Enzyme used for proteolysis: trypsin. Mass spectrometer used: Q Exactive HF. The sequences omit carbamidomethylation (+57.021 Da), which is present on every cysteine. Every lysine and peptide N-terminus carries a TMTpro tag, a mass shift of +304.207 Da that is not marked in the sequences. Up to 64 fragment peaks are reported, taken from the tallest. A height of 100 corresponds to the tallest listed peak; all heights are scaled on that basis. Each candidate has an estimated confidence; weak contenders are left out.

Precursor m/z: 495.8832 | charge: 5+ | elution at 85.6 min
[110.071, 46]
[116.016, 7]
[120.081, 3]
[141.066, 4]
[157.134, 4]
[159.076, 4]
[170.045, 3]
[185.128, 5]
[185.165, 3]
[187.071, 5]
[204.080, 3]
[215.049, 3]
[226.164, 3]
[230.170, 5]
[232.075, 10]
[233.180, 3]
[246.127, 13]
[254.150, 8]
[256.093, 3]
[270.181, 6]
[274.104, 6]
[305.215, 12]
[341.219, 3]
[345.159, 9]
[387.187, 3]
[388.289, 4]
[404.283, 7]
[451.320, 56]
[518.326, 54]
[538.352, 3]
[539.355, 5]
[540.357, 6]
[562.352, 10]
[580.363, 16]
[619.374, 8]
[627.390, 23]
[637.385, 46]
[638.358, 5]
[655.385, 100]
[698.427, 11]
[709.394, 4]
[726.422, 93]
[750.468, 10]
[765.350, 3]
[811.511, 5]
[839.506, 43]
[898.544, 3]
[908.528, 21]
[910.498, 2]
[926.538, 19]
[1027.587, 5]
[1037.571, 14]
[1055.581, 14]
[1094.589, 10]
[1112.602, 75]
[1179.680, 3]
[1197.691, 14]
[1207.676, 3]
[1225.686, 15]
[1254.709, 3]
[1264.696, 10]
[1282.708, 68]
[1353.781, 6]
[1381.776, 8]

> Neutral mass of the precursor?
2474.380 Da, calculated as (m/z − 1.00728) × 5.

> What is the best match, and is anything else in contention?
  VNHALSEGLGVIACIGEK (secure)

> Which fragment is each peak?
451.320 [y1] | 226.164 [y1++] | 580.363 [y2] | 637.385 [y3] | 750.468 [y4] | 910.498 [y5] | 404.283 [b1] | 518.326 [b2] | 655.385 [b3] | 726.422 [b4] | 839.506 [b5] | 926.538 [b6] | 1055.581 [b7] | 1112.602 [b8] | 1225.686 [b9] | 1282.708 [b10] | 1381.776 [b11] | 562.352 [y2-H2O] | 619.374 [y3-H2O] | 638.358 [b3-NH3] | 709.394 [b4-NH3] | 908.528 [b6-H2O] | 1037.571 [b7-H2O] | 1094.589 [b8-H2O] | 1207.676 [b9-H2O] | 1264.696 [b10-H2O] | 627.390 [a3] | 698.427 [a4] | 811.511 [a5] | 898.544 [a6] | 1027.587 [a7] | 1197.691 [a9] | 1254.709 [a10] | 1353.781 [a11] | 157.134 [internal-AL-CO] | 159.076 [internal-EG-CO] | 185.128 [internal-AL] | 187.071 [internal-EG] | 204.080 [internal-AC-CO] | 232.075 [internal-AC] | 256.093 [internal-SEG-H2O] | 270.181 [internal-LGV] | 274.104 [internal-SEG] | 341.219 [internal-GVIA] | 345.159 [internal-IAC] | 387.187 [internal-LSEG] | 110.071 [imm. H] | 305.215 [tag ion]

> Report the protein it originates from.
Triosephosphate isomerase (Tpi1, P48500), residues 114 to 131; it is shared, with other genes numbering 3.

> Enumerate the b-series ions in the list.
b1, b2, b3, b4, b5, b6, b7, b8, b9, b10 and b11.

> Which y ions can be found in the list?
y1, y2, y3, y4 and y5.

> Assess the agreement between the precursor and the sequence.
Error -0.6 ppm vs. calculated m/z 495.8835.